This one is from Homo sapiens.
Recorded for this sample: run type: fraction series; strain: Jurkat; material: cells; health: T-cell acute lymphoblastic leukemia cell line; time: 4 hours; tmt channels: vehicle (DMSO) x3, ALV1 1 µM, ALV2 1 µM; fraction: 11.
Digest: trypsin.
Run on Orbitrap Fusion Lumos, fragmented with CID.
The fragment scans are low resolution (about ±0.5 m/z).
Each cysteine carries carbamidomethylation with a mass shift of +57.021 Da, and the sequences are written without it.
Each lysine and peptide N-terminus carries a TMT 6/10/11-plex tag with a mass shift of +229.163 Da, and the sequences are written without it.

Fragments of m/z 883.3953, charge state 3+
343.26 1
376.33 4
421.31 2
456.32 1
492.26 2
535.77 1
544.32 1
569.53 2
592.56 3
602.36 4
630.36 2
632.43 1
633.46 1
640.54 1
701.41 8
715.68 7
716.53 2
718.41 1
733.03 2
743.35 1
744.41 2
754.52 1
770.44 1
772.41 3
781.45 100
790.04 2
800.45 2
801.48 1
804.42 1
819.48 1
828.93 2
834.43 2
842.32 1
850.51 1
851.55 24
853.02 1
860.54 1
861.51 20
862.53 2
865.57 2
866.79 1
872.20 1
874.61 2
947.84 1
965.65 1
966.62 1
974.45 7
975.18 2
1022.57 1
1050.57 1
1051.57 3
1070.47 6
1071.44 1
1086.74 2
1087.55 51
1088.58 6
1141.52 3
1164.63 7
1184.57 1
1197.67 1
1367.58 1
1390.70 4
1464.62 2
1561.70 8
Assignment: MTPAACPEPPPEAPTEDDHDEL 0.99
Modified residues: only the fixed ones
Elemental formula: C109[13C]4H171N26[15N]O42S2
Calculated monoisotopic mass: 2647.1621 Da
Mass error: +0.7 ppm
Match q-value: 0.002
Source protein: Glucosidase 2 subunit beta (PRKCSH, P14314)
Protein positions: 507-528
Precursor neutral mass: 2647.164 Da
Order not fixed by the main ion series: M1-A5, P7-E8, P11-E12, P14-H19, D20-L22
Assignments:
* 781.45 = y(14)++
* 1087.55 = b(8)
* 861.51 = b(6)
* 1561.70 = y(14)
* 701.41 = b(5)
* 974.45 = y(17)++
* 1088.58 = b(8) iso1
* 1070.47 = y(9)
* 376.33 = y(3)
* 602.36 = a(4)
* 772.41 = y(14)-H2O++
* 1141.52 = y(10)
* 862.53 = b(6) iso1
* 1464.62 = y(13)
* 1367.58 = y(12)
* 1071.44 = y(9) iso1